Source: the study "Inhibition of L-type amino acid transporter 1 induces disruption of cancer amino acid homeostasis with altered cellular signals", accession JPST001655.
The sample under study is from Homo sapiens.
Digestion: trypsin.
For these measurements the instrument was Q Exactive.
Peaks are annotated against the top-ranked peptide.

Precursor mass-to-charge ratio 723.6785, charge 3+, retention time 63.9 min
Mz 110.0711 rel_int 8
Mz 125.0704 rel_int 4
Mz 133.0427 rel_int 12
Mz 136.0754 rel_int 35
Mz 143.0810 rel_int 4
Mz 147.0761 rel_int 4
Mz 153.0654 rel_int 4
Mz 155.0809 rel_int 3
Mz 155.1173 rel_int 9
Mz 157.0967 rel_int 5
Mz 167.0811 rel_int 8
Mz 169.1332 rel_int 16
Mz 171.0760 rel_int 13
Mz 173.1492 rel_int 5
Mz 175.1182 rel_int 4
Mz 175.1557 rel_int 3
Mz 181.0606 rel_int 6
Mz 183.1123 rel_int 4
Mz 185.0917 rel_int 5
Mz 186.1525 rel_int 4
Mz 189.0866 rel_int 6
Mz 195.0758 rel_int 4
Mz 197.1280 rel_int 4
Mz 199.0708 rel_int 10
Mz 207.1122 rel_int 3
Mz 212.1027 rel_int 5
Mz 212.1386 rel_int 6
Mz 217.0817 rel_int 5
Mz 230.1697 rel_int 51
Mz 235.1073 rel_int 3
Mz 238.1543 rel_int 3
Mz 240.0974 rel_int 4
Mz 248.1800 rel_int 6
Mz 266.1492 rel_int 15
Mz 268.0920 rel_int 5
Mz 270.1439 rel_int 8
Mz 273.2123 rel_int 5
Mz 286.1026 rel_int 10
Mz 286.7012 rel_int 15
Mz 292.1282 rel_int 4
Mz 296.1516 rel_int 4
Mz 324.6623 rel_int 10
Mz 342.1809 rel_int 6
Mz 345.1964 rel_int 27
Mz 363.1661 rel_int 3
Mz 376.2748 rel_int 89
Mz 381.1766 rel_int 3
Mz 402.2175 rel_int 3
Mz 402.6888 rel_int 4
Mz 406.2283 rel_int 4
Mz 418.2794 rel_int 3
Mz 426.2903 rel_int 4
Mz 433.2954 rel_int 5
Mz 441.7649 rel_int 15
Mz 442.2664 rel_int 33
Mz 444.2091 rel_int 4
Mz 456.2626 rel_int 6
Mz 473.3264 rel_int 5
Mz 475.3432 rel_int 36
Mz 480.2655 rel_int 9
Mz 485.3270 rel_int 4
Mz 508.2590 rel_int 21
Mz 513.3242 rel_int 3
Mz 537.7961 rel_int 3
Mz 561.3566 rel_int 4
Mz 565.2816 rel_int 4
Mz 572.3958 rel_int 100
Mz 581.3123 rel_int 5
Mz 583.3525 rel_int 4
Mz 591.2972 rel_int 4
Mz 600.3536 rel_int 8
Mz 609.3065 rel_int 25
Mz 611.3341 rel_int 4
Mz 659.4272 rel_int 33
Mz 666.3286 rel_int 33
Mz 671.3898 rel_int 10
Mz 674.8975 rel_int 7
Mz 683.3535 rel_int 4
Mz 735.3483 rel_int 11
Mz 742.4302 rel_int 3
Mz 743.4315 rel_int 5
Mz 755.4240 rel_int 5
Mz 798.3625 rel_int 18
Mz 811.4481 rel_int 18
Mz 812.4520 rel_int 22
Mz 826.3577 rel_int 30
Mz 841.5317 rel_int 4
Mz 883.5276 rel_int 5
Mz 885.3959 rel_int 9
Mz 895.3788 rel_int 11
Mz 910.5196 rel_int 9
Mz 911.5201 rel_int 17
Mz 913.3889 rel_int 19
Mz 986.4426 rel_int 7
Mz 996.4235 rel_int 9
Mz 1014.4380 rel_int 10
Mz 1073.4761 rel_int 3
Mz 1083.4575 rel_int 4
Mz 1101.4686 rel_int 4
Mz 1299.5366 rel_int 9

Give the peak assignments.
y1 at 376.27, y2 at 475.34, y3 at 572.40, y3²⁺ at 286.70, y4 at 659.43, b1 at 345.20, b2 at 508.26, b3 at 609.31, b4 at 666.33, b5 at 826.36, b6 at 913.39, b7 at 1014.44, b8 at 1101.47, y6-H3PO4 at 841.53, b3-H2O at 591.30, b6-H2O at 895.38, b7-H2O at 996.42, b8-H2O at 1083.46, b10-H3PO4 at 1299.54, a2 at 480.27, a3 at 581.31, a5 at 798.36, a6 at 885.40, a7 at 986.44, a8 at 1073.48, SP-CO internal at 157.10, SP-H2O internal at 167.08, PV-CO internal at 169.13, ST-H2O internal at 171.08, SP internal at 185.09, ST internal at 189.09, PV internal at 197.13, SE-H2O internal at 199.07, SE internal at 217.08, C(cam) immonium at 133.04, Y immonium at 136.08, whole tag at 230.17

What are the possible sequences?
(tmt)-DYTGC(cam)STSES(ph)LSPVK(tmt) (95%)

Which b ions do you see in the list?
b1, b2, b3, b4, b5, b6, b7 and b8.

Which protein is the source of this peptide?
Myelin protein zero-like protein 1 (MPZL1, O95297), residues 199 to 213.